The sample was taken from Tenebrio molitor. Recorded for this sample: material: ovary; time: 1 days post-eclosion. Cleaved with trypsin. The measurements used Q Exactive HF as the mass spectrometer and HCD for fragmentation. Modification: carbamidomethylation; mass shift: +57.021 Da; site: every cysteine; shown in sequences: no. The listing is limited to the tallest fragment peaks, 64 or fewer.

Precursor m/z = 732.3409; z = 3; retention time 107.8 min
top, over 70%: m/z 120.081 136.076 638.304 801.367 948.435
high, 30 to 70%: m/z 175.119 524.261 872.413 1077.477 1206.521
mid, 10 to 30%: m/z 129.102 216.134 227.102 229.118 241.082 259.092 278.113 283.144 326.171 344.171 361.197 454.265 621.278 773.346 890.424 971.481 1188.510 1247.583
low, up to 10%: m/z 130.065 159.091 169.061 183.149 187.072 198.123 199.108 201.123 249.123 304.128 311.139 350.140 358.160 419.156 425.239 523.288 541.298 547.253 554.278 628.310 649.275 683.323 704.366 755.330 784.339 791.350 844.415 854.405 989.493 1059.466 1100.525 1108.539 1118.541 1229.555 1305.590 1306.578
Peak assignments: 175.12 (y(1)), 361.20 (y(2)), 524.26 (y(3)), 638.30 (y(4)), 801.37 (y(5)), 948.44 (y(6)), 1077.48 (y(7)), 1206.52 (y(8)), 1305.59 (y(9)), 187.07 (b(2)), 791.35 (b(7)), 890.42 (b(8)), 989.49 (b(9)), 1118.54 (b(10)), 1247.58 (b(11)), 344.17 (y(2)-NH3), 621.28 (y(4)-NH3), 311.14 (y(4)-NH3++), 784.34 (y(5)-NH3), 1059.47 (y(7)-H2O), 1188.51 (y(8)-H2O), 169.06 (b(2)-H2O), 419.16 (b(4)-H2O), 547.25 (b(5)-H2O), 773.35 (b(7)-H2O), 872.41 (b(8)-H2O), 971.48 (b(9)-H2O), 1100.53 (b(10)-H2O), 198.12 (internal SK-H2O), 199.11 (internal PE-CO), 201.12 (internal EV-CO), 216.13 (internal SK), 227.10 (internal PE), 229.12 (internal EV), 241.08 (internal EE-H2O), 259.09 (internal EE), 278.11 (internal YN), 326.17 (internal PEV), 358.16 (internal VEE), 425.24 (internal PEVV), 454.27 (internal KPEV), 554.28 (internal PEVVE), 683.32 (internal PEVVEE), 120.08 (F immonium), 136.08 (Y immonium), 159.09 (W immonium)
Assignment: EGYSKPEVVEEFYNYWR, probability 0.99
Formula: C103H139N23O31
Precursor error: +0.1 ppm
Bonds covered: 11 of 16
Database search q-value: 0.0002
Observed mass: 2194.001 Da